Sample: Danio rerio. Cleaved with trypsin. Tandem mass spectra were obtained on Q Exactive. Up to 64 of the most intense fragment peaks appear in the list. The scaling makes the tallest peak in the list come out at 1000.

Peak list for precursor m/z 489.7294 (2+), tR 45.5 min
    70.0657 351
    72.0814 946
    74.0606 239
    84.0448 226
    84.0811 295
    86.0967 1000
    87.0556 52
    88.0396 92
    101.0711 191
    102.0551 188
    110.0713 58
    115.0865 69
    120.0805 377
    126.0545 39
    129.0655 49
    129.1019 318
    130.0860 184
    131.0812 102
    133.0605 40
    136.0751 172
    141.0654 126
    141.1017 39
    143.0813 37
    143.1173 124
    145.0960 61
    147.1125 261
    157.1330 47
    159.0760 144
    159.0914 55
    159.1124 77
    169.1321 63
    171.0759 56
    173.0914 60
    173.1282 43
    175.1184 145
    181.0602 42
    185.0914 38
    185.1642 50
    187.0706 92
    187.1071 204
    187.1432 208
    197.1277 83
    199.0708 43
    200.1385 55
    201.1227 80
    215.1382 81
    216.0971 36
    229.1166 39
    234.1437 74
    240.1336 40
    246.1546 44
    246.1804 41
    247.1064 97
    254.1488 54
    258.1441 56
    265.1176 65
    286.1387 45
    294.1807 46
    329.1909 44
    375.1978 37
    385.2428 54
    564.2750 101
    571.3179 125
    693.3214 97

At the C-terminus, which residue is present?
Lysine [K].

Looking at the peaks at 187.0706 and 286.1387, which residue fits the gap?
The observed gap, 99.0681, agrees with the residue mass of valine (V), 99.0684.

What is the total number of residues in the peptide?
9 residues in total.

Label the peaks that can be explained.
72.0814 -> immonium V, 84.0448 -> immonium E-H2O, 84.0811 -> immonium K-NH3, 88.0396 -> immonium D, 102.0551 -> immonium E, 129.1019 -> y1-H2O, 130.0860 -> y1-NH3, 147.1125 -> y1, 159.0760 -> a2, 159.0914 -> immonium W, 187.0706 -> b2, 234.1437 -> y2, 258.1441 -> a3, 286.1387 -> b3, 564.2750 -> y5, 693.3214 -> y6

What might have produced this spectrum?
1. ADVEGSWSK - very strong

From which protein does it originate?
Obscurin isoform X1 (obscnb, A0AC58ISB4), residues 2043 to 2051.

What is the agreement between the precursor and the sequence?
Since the calculated m/z is 489.7300, the error works out to -1.2 ppm.

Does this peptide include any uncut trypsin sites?
None present.

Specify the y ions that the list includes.
y1, y2, y5 and y6.